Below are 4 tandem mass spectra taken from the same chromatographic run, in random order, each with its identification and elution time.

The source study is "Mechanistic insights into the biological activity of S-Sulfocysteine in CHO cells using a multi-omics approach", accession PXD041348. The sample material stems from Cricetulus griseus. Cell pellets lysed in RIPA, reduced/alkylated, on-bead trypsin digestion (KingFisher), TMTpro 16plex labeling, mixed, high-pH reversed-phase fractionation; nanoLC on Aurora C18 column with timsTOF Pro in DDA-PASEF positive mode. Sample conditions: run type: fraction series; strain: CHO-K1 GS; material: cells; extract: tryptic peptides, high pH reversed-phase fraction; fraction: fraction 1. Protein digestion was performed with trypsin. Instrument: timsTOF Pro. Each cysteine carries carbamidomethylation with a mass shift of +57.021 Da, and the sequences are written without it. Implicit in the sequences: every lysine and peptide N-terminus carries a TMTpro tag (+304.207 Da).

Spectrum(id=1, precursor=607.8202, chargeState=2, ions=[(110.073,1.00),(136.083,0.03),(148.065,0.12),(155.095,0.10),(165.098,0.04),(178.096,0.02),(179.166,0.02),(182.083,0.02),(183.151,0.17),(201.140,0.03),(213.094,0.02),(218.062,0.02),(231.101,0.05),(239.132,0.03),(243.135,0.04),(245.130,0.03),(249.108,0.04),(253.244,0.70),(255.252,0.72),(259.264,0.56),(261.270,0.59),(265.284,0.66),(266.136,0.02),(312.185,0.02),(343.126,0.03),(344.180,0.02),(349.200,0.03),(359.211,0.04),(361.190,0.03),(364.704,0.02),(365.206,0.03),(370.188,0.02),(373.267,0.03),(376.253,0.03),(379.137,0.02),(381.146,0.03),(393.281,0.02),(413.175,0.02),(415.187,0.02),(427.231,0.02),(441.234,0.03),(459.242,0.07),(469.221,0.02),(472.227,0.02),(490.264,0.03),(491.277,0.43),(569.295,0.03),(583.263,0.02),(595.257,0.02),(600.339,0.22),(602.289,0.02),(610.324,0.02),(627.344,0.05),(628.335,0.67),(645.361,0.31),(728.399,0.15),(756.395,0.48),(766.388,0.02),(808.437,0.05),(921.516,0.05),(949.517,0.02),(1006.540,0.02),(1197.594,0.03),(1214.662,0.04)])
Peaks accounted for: 249.108 y2 +TE | 459.242 y4 +PL | 376.253 b1 +A | 491.277 b2 +D | 628.335 b3 +H | 756.395 b4 +Q | 427.231 b5^2+ +P | 231.101 y2-H2O | 344.180 y3-H2O | 441.234 y4-H2O | 569.295 y5-H2O | 610.324 b3-H2O | 370.188 b4-NH3^2+ | 949.517 b6-NH3 | 600.339 a3 | 728.399 a4 | 110.073 imm H
Plausible peptides:
- ADHQPLTE - almost certain
tR = 47.7 min

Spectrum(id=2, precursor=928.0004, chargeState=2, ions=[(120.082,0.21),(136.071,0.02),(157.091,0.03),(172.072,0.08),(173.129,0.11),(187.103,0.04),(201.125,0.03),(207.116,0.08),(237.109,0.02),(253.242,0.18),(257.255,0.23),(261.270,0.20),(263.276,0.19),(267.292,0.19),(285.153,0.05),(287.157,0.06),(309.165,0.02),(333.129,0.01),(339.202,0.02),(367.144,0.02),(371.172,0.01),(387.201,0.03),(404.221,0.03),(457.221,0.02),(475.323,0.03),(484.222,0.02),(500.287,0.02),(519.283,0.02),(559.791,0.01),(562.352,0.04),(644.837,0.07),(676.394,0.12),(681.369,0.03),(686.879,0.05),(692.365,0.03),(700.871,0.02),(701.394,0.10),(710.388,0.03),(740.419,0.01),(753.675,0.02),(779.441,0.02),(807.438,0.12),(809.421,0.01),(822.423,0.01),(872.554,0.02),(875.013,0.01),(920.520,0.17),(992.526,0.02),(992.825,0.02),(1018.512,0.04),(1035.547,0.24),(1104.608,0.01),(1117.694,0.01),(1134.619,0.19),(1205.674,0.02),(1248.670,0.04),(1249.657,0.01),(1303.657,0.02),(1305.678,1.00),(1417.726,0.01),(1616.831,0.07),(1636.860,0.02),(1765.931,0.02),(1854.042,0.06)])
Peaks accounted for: 475.323 b2 +GI | 562.352 b3 +S | 676.394 b4 +N | 807.438 b5 +M | 920.520 b6 +L | 1035.547 b7 +D | 1134.619 b8 +V | 1248.670 b9 +N | 1305.678 b10 +G | 1765.931 b14 | 1018.512 b7-NH3 | 779.441 a5 | 172.072 int. NG | 173.129 int. IS-CO | 201.125 int. IS | 120.082 imm F
Plausible peptides:
- GISNMLDVNGLFSLA - almost certain
tR = 174.6 min

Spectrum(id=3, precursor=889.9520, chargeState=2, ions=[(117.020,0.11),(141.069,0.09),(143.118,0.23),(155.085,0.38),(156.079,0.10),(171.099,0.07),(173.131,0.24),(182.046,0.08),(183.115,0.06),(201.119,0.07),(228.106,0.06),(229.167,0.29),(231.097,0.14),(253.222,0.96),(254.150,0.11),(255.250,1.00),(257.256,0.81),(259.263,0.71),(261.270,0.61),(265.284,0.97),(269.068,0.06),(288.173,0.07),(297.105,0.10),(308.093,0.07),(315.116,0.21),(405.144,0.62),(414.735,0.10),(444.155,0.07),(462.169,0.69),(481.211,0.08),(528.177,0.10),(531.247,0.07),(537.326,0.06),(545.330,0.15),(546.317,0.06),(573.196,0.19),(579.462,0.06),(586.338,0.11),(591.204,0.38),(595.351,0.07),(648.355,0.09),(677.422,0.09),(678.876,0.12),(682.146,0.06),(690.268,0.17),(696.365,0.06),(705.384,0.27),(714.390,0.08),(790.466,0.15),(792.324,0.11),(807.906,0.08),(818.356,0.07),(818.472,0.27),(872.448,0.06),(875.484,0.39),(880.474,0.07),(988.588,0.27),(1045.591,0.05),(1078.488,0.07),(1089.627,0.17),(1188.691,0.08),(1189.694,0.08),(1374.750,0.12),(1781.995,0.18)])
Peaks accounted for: 308.093 y2 +CE | 405.144 y3 +P | 462.169 y4 +G | 591.204 y5 +E | 690.268 y6 +V | 648.355 b5 | 705.384 b6 +G | 818.472 b7 +L | 875.484 b8 +G | 988.588 b9 +L | 1089.627 b10 +T | 1188.691 b11 +V | 1374.750 b13 +EG | 444.155 y4-H2O | 573.196 y5-H2O | 1189.694 b11 isotope
Plausible peptides:
- GAGTGGLGLTVEGPCE - almost certain
tR = 113.3 min

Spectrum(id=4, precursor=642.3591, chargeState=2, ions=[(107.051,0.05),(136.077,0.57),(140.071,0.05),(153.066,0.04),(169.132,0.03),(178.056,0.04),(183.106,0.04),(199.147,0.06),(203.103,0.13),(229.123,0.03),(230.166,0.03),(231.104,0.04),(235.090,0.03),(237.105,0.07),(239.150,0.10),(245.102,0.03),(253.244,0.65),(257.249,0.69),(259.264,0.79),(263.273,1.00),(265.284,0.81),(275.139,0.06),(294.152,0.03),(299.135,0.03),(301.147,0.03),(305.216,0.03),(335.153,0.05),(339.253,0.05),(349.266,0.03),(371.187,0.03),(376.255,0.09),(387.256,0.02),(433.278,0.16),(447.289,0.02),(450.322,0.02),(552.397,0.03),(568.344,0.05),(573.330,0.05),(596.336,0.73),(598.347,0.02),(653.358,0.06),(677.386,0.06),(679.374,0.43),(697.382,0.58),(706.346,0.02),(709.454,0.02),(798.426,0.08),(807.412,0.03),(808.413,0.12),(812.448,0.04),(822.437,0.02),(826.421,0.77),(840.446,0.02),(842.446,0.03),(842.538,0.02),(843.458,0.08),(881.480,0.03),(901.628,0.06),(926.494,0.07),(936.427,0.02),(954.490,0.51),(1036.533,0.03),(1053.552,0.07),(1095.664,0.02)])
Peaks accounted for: 376.255 b1 +A | 433.278 b2 +G | 596.336 b3 +Y | 697.382 b4 +T | 826.421 b5 +E | 954.490 b6 +Q | 1053.552 b7 +V | 679.374 b4-H2O | 808.413 b5-H2O | 1036.533 b7-NH3 | 568.344 a3 | 798.426 a5 | 926.494 a6 | 136.077 imm Y | 305.216 whole tag
Plausible peptides:
- AGYTEQVVI - almost certain
tR = 111.0 min